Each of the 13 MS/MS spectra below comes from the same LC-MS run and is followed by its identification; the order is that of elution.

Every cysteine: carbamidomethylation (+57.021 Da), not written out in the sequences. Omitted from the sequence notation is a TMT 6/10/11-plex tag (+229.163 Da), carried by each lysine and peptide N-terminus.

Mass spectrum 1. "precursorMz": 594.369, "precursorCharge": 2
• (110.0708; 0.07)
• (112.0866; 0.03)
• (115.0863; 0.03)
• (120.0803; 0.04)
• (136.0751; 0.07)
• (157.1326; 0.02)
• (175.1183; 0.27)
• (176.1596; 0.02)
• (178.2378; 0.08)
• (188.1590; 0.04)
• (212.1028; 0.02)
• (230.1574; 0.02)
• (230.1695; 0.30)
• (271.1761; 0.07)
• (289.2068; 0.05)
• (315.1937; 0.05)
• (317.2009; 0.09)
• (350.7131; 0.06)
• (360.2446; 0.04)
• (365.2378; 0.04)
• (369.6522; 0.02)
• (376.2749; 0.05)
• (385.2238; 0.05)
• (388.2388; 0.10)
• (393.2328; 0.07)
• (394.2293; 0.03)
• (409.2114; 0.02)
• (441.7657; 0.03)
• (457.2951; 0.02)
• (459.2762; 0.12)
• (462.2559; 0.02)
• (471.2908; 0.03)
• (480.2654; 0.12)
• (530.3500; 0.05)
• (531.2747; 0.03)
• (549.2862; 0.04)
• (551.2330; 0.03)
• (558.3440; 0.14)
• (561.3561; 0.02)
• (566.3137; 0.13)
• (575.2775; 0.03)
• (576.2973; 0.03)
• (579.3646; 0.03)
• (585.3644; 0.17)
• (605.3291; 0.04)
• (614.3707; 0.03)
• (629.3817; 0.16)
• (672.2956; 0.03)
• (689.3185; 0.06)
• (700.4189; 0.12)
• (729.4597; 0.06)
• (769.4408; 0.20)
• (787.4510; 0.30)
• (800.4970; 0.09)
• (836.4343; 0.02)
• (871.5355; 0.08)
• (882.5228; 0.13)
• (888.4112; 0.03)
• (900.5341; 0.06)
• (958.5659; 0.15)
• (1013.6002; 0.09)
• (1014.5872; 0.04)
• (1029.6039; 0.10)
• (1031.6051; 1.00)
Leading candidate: SAAVAASIIR - secure
Molecular formula: C49[13C]4H95N14[15N]O15
Fragment annotation: 112.09 immonium R-NH3, 175.12 y1, 230.17 cleaved tag, 271.18 y2-NH3, 289.21 a1, 317.20 b1, 360.24 a2, 365.24 y7 2+, 388.24 b2, 459.28 b3, 471.29 y4-NH3, 530.35 a4, 558.34 b4, 585.36 prec-H2O 2+, 629.38 b5, 700.42 b6, 729.46 y7, 769.44 b7-H2O, 787.45 b7, 800.50 y8, 871.54 y9, 882.52 b8-H2O, 900.53 b8

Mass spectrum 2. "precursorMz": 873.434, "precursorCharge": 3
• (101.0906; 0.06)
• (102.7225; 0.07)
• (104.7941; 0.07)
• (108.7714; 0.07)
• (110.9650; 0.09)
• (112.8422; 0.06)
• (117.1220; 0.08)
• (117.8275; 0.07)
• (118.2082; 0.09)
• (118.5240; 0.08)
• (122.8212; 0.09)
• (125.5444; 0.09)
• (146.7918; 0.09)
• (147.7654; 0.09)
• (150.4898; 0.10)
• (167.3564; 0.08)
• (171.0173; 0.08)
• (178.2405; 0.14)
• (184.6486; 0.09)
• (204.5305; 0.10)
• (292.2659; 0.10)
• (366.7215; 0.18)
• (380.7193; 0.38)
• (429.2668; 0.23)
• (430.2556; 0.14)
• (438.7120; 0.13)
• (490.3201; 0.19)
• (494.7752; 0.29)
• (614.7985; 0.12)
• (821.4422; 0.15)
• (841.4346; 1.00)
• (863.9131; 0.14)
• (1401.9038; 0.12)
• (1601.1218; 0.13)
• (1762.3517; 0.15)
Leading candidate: QAPPHVEFSTSNSDAMAEGGK - probable
Molecular formula: C106[13C]8H178N28[15N]2O38S
Fragment annotation: 380.72 b5 2+, 429.27 b2, 430.26 b6 2+, 490.32 y3, 494.78 b7 2+, 821.44 y6, 863.91 b14 2+

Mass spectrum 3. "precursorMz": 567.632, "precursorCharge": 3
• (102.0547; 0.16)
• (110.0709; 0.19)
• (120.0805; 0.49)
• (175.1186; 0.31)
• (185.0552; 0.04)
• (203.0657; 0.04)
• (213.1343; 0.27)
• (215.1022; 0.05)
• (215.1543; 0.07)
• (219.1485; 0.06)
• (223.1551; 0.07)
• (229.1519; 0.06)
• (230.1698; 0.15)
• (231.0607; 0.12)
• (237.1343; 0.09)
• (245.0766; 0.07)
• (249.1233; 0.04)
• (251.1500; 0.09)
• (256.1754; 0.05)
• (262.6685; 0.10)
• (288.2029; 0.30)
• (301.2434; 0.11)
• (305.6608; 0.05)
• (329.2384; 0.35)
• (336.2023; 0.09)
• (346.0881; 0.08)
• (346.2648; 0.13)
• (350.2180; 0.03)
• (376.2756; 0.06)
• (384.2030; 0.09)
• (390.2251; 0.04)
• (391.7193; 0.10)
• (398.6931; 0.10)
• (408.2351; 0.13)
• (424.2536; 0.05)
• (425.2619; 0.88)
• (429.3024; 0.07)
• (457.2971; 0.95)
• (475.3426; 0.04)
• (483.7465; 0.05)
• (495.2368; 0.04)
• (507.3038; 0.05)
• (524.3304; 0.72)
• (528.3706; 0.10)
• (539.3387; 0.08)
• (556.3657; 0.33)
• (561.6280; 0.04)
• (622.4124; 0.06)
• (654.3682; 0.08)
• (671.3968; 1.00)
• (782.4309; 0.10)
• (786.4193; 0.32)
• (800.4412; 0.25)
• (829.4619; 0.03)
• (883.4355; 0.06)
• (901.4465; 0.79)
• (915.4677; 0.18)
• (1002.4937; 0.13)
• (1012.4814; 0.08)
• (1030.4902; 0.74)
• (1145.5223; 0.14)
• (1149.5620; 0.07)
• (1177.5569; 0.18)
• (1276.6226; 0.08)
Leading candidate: VQVDDDEFVHIR - secure
Molecular formula: C72[13C]4H118N19[15N]O24
Fragment annotation: 102.05 immonium E, 110.07 immonium H, 120.08 immonium F, 175.12 y1, 203.07 DD-CO internal, 213.13 y3 2+, 215.10 VD internal, 223.16 HI-CO internal, 230.17 cleaved tag, 231.06 DD internal, 237.13 VH internal, 245.08 DE internal, 251.15 HI internal, 262.67 y4 2+, 288.20 y2, 301.24 a1, 329.24 b1, 336.20 y5 2+, 346.09 DDD internal, 350.22 VHI internal, 384.20 FVH internal, 391.72 y6-H2O 2+, 408.24 y3-NH3, 425.26 y3, 429.30 a2, 457.30 b2, 507.30 y4-NH3, 524.33 y4, 528.37 a3, 539.34 b3-NH3, 556.37 b3, 561.63 prec-H2O 3+, 654.37 b4-NH3, 671.40 b4, 782.43 y6-H2O, 786.42 b5, 800.44 y6, 883.44 b6-H2O, 901.45 b6, 915.47 y7, 1002.49 a7, 1012.48 b7-H2O, 1030.49 b7, 1145.52 y9, 1149.56 a8, 1177.56 b8, 1276.62 b9

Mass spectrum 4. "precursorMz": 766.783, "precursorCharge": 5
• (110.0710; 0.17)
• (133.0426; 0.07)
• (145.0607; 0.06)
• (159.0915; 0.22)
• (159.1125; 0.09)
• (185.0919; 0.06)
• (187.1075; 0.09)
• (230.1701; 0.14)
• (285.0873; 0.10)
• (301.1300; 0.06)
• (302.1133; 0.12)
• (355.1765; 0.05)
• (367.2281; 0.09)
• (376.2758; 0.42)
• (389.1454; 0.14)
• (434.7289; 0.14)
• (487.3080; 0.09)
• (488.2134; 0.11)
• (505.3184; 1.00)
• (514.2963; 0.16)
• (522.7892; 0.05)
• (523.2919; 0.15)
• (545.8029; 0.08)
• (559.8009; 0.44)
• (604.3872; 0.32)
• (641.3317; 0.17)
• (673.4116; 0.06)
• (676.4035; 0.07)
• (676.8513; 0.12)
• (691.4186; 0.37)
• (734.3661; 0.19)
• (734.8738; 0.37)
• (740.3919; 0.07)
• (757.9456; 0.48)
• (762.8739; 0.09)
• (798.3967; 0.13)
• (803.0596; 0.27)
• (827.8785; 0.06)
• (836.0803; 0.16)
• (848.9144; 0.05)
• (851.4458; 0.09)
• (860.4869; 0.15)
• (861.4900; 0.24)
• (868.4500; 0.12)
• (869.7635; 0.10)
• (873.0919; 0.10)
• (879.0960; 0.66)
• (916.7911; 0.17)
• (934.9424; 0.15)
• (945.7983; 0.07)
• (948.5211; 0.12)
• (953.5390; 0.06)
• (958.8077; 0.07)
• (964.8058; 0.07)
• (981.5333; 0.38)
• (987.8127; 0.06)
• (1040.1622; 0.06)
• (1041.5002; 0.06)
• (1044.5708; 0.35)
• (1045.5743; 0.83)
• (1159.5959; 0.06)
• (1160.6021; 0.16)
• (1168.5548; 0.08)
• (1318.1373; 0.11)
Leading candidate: HFPEAGIHYADGATGDGRPLDVELSGSCSVEK - secure
Molecular formula: C160[13C]8H259N43[15N]2O55S
Fragment annotation: 110.07 immonium H, 133.04 immonium C(cam), 145.06 SG internal, 159.11 SV-CO internal, 187.11 SV internal, 230.17 cleaved tag, 301.13 HY internal, 367.23 b1, 376.28 y1, 434.73 b6 2+, 487.31 y2-H2O, 505.32 y2, 514.30 b2, 559.80 b8 2+, 604.39 y3, 641.33 b9 2+, 673.41 y4-H2O, 676.85 b10 2+, 691.42 y4, 734.37 b11 2+, 740.39 b4, 762.87 b12 2+, 798.40 b13 2+, 803.06 b21 3+, 836.08 b22 3+, 848.91 b14 2+, 851.45 y5, 868.45 b6, 879.10 b23 3+, 916.79 b24 3+, 934.94 b16 2+, 945.80 b25 3+, 953.54 a7, 964.81 b26 3+, 981.53 b7, 1041.50 b18 2+, 1318.14 b23 2+

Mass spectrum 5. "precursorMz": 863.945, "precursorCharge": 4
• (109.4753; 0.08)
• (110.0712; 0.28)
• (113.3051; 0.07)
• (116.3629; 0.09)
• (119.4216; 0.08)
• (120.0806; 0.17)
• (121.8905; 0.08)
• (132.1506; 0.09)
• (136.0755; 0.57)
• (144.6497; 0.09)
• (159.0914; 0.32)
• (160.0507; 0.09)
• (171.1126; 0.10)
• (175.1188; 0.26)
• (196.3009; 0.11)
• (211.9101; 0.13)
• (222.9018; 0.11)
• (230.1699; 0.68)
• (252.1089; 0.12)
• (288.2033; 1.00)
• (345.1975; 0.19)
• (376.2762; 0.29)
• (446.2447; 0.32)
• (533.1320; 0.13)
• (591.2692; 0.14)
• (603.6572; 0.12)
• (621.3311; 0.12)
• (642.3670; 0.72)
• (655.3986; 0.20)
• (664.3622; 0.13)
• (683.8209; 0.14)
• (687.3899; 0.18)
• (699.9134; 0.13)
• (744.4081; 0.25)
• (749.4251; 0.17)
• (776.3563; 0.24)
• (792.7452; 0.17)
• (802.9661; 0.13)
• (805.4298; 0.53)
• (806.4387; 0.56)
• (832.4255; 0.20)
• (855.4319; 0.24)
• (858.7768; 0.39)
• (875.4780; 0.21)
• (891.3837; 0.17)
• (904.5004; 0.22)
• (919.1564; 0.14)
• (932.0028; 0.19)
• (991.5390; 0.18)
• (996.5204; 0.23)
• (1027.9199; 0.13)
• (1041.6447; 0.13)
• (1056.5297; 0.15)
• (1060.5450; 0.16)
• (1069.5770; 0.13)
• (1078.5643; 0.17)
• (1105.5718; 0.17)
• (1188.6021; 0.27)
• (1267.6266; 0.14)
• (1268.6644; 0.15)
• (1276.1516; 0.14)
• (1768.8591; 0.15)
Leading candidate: DTPVYVSSPTWENHNGVFSAAGFKDIR - probable
Molecular formula: C151[13C]8H236N38[15N]2O46
Fragment annotation: 110.07 immonium H, 120.08 immonium F, 136.08 immonium Y, 159.09 immonium W, 175.12 y1, 230.17 cleaved tag, 288.20 y2, 345.20 b1, 446.24 b2, 621.33 y15 3+, 642.37 b4, 805.43 b5, 904.50 b6, 991.54 b7, 1060.55 b8-H2O, 1078.56 b8

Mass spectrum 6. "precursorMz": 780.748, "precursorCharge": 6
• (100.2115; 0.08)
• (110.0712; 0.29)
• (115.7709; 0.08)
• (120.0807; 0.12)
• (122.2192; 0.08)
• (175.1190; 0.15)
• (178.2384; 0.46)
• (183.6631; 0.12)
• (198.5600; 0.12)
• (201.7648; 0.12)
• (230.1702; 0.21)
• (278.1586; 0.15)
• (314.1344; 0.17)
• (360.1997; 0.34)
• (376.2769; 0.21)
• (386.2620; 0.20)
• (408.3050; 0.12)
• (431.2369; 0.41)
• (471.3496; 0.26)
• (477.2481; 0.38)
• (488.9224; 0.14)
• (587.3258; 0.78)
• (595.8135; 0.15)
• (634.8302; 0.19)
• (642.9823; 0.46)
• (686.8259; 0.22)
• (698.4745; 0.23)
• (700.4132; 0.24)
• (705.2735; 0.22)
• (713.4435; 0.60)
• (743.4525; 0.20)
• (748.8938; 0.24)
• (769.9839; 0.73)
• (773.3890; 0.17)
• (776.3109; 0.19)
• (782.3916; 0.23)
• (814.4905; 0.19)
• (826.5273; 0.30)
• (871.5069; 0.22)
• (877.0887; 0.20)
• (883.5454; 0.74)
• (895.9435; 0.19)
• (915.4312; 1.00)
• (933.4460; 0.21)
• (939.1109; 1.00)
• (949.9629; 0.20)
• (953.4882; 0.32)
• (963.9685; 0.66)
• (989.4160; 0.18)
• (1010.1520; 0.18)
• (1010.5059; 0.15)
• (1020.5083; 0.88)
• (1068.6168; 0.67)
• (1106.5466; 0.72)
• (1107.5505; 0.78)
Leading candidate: IESHQEPFAHSAPEHIPDTFEDAVNILKPSAIIGVAGAGR - probable
Molecular formula: C204[13C]8H330N54[15N]2O63
Fragment annotation: 110.07 immonium H, 120.08 immonium F, 175.12 y1, 230.17 cleaved tag, 314.13 PDT internal, 360.20 y4, 431.24 y5, 471.35 LK internal, 477.25 b6 2+, 587.33 y7, 634.83 b9 2+, 642.98 b15 3+, 698.47 NILK internal, 700.41 y8, 705.27 PDTFED internal, 713.44 y13 2+, 769.98 y14 2+, 773.39 b12-H2O 2+, 782.39 b12 2+, 826.53 y15 2+, 877.09 b21 3+, 883.55 y16 2+, 915.43 b22 3+, 939.11 b23 3+, 953.49 b6, 963.97 b15 2+, 1010.15 b25 3+, 1020.51 b16 2+, 1068.62 y12

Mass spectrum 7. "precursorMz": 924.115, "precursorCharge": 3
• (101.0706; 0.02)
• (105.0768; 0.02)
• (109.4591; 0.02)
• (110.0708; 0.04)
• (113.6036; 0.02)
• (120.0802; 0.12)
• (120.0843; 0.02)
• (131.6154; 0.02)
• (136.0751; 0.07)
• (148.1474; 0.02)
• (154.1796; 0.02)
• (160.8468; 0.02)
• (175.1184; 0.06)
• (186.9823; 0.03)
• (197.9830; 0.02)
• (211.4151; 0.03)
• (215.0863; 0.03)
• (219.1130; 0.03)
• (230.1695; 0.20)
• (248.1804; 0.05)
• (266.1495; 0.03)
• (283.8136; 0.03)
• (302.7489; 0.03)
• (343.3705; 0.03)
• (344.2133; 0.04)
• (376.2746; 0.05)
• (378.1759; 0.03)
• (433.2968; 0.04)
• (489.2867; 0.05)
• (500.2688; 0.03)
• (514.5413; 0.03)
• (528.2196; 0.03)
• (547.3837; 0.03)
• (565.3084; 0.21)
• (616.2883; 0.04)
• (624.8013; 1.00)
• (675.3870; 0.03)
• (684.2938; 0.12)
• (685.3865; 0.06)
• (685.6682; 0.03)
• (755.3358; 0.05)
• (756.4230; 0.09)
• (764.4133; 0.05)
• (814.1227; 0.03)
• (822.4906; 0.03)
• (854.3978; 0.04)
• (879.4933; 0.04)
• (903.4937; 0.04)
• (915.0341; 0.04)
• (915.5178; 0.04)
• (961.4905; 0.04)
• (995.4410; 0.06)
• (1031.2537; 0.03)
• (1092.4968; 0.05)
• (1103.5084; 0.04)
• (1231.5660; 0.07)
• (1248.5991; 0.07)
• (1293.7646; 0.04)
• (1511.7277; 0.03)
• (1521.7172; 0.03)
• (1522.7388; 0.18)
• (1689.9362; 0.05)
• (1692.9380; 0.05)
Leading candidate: GGPPFAFVEFEDPRDAEDAVYGR - probable
Molecular formula: C123[13C]4H181N30[15N]O39
Fragment annotation: 120.08 immonium F, 136.08 immonium Y, 175.12 y1, 219.11 FA internal, 230.17 cleaved tag, 344.21 b2, 378.18 y3-NH3, 565.31 y5, 616.29 y11-NH3 2+, 624.80 y11 2+, 684.29 PRDAED internal, 685.39 b5, 756.42 b6, 903.49 b7, 995.44 y9, 1103.51 b18 2+, 1231.57 y11-NH3, 1248.60 y11, 1522.74 b12

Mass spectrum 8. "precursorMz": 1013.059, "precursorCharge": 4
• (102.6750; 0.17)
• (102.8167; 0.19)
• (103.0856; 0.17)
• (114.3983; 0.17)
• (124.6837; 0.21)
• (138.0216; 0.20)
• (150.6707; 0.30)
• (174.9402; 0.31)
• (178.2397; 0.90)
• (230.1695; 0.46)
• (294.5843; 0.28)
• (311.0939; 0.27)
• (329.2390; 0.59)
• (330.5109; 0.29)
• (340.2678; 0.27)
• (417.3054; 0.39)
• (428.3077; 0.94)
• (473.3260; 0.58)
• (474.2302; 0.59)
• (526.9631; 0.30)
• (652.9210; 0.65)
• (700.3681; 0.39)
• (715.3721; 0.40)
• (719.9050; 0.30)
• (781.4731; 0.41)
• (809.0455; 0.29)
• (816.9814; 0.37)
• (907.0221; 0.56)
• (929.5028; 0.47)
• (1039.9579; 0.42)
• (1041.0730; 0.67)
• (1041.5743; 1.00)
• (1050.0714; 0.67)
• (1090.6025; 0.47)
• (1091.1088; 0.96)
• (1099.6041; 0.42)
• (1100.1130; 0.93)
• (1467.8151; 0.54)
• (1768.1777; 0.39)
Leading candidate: VVPPPKLDQESYEASVPVSTPAGSLLLTIQPSDR - probable
Molecular formula: C176[13C]8H300N42[15N]2O57
Fragment annotation: 230.17 cleaved tag, 329.24 b1, 428.31 b2, 474.23 y4, 652.92 b8 2+, 715.37 y6, 781.47 b10 2+, 929.50 y8, 1041.07 b15-H2O 2+, 1041.57 b15-H2O 2+ isotope, 1050.07 b15 2+, 1090.60 b16-H2O 2+, 1091.11 b16-H2O 2+ isotope, 1099.60 b16 2+, 1100.11 b16 2+ isotope, 1467.82 y14

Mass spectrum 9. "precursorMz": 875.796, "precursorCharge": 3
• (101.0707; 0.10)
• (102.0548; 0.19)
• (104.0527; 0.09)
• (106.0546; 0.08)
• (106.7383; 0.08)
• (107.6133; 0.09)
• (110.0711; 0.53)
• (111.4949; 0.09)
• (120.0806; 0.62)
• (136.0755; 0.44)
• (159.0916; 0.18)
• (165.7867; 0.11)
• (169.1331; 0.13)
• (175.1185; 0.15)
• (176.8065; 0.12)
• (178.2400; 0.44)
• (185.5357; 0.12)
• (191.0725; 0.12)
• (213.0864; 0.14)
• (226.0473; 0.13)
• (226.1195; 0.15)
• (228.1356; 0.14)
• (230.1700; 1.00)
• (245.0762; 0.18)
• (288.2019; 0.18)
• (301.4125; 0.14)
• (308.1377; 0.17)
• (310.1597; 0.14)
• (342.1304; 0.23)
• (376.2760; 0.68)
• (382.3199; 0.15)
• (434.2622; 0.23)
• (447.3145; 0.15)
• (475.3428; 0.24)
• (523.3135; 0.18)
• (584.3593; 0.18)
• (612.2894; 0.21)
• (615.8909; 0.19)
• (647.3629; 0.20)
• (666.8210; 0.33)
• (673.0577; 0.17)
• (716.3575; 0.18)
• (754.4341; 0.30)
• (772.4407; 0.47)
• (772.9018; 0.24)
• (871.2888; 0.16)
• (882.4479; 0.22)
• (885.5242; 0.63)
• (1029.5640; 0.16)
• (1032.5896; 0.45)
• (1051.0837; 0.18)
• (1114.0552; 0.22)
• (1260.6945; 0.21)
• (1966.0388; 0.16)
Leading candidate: VSPATSLFVELDEEENLM(+15.99)K - probable
Molecular formula: C110[13C]8H191N23[15N]2O39S
Fragment annotation: 102.05 immonium E, 104.05 immonium M, 120.08 immonium F, 230.17 cleaved tag, 376.28 y1, 523.31 y2, 584.36 b4, 754.43 b6-H2O, 772.44 b6, 885.52 b7, 1032.59 b8, 1260.69 b10

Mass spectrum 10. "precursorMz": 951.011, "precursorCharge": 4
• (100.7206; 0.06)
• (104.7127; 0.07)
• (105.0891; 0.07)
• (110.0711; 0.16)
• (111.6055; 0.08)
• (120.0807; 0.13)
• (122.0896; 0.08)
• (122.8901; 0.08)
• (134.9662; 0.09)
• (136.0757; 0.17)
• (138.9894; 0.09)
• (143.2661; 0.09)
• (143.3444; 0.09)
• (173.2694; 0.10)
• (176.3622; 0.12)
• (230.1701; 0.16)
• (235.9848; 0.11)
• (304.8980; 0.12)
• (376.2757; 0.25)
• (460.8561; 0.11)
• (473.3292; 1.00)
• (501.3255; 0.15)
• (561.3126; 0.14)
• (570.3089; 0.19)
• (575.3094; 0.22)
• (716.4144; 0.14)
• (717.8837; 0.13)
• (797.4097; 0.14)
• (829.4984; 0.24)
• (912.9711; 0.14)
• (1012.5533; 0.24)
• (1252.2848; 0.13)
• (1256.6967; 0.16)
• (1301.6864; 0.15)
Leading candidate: GLTPEVADHIGDYVQQHGGVSLVEQLLQDPK - probable
Molecular formula: C163[13C]8H272N42[15N]2O53
Fragment annotation: 110.07 immonium H, 136.08 immonium Y, 230.17 cleaved tag, 376.28 y1, 473.33 y2, 501.33 b3, 575.31 b9 2+, 716.41 y4, 797.41 b21 3+, 829.50 y5, 912.97 b15 2+, 1012.55 b8, 1301.69 b23 2+

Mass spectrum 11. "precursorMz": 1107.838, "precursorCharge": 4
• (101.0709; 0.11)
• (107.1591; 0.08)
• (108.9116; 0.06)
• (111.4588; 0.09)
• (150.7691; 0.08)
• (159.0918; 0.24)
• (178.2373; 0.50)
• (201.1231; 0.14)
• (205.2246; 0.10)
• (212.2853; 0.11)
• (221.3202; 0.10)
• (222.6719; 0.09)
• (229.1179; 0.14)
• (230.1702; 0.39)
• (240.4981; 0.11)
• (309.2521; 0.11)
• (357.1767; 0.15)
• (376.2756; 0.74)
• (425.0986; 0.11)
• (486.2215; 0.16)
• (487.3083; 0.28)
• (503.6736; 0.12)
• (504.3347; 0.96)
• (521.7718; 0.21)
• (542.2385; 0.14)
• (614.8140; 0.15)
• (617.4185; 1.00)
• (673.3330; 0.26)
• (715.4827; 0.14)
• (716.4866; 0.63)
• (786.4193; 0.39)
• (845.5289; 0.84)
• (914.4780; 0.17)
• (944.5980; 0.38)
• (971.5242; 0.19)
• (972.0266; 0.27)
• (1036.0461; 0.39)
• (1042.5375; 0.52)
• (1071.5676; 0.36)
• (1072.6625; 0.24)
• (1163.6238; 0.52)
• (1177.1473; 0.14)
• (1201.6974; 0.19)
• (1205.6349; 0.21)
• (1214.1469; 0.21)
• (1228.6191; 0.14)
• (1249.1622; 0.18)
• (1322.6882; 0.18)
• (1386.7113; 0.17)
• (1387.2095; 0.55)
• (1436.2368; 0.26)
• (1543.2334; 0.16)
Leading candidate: EANELQQWINEKEAALTSEEVGADLEQVEVLQK - secure
Molecular formula: C185[13C]12H318N45[15N]3O66
Fragment annotation: 101.07 immonium Q, 159.09 immonium W, 201.12 EV-CO internal, 229.12 EV internal, 230.17 cleaved tag, 357.18 NEL internal, 376.28 y1, 486.22 DLEQ internal, 487.31 y2-NH3, 504.33 y2, 617.42 y3, 673.33 b4, 716.49 y4, 786.42 b5, 845.53 y5, 914.48 b6, 944.60 y6, 971.52 b12 2+, 972.03 b12 2+ isotope, 1036.05 b13 2+, 1042.54 b7, 1071.57 b14 2+, 1072.66 y7, 1163.62 b16 2+, 1201.70 y8, 1205.63 b17-NH3 2+, 1214.15 b17 2+, 1228.62 b8, 1249.16 b18-NH3 2+, 1386.71 b20 2+, 1387.21 b20 2+ isotope, 1436.24 b21 2+

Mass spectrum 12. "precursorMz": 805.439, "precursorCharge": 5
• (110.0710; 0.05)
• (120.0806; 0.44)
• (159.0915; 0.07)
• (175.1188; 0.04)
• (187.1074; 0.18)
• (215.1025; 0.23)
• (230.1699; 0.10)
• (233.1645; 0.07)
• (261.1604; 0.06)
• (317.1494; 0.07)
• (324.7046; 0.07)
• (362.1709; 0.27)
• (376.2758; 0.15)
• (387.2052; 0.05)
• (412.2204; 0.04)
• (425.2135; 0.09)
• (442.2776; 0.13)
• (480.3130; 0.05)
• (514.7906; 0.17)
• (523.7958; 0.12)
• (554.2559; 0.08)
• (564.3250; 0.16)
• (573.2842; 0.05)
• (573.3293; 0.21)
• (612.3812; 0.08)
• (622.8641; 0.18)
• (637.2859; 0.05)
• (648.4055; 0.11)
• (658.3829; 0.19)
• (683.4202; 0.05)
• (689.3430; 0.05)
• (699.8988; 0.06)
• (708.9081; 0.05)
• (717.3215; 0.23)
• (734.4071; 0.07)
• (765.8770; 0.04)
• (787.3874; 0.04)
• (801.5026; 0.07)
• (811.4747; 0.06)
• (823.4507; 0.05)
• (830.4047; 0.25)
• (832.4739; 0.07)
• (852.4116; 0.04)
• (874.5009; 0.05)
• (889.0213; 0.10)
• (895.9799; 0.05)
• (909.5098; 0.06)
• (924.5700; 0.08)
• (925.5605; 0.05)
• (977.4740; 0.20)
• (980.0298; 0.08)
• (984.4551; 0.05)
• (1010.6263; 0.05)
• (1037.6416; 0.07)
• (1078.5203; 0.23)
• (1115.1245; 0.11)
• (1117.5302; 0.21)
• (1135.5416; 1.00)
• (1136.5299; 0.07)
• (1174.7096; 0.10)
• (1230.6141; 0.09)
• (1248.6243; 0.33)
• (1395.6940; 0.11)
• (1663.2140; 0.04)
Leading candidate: LHPAPEATVVATCAFPSVQAAVDSTVHILQAAVPVAR - secure
Molecular formula: C177[13C]4H293N48[15N]O52S
Fragment annotation: 110.07 immonium H, 120.08 immonium F, 175.12 y1, 230.17 cleaved tag, 324.70 b4 2+, 412.22 PSVQ internal, 425.21 STVH internal, 442.28 y4, 480.31 b2, 514.79 b8-H2O 2+, 523.80 b8 2+, 564.33 b9-H2O 2+, 573.33 b9 2+, 612.38 y6, 622.86 b10 2+, 648.41 b4, 658.38 b11 2+, 683.42 y7, 699.90 b12-H2O 2+, 708.91 b12 2+, 811.47 y8, 874.50 b6, 909.51 y18 2+, 924.57 y9, 1037.64 y10, 1115.12 y22 2+, 1174.71 y11

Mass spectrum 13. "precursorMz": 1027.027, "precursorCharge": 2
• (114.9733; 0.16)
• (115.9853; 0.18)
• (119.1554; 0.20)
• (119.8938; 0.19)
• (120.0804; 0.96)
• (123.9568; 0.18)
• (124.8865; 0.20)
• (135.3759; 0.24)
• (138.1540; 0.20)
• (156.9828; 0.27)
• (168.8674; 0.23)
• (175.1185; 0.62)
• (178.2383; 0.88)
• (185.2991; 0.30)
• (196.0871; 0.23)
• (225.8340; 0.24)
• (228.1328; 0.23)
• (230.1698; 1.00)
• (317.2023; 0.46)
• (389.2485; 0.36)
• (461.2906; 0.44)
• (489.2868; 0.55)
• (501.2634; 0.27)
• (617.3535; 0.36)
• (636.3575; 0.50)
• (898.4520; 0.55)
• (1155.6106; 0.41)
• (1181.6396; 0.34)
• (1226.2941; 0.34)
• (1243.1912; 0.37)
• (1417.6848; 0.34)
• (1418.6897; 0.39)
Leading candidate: STAFFDEFTFLELTR - probable
Molecular formula: C94[13C]4H142N19[15N]O28
Fragment annotation: 120.08 immonium F, 175.12 y1, 230.17 cleaved tag, 317.20 b1, 389.25 y3, 461.29 a3, 489.29 b3, 501.26 y4-NH3, 636.36 b4, 898.45 b6, 1155.61 y9, 1417.68 y11, 1418.69 y11 isotope

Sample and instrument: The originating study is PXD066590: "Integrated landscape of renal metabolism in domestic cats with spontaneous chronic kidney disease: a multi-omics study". This sample is of Felis catus origin. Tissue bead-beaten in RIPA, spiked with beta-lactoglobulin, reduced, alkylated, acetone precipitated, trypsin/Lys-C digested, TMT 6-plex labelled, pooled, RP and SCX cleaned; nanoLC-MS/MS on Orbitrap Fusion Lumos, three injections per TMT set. Sample details: material: kidney medulla. Protease for the digest: trypsin. MS/MS acquired on Orbitrap Fusion Lumos.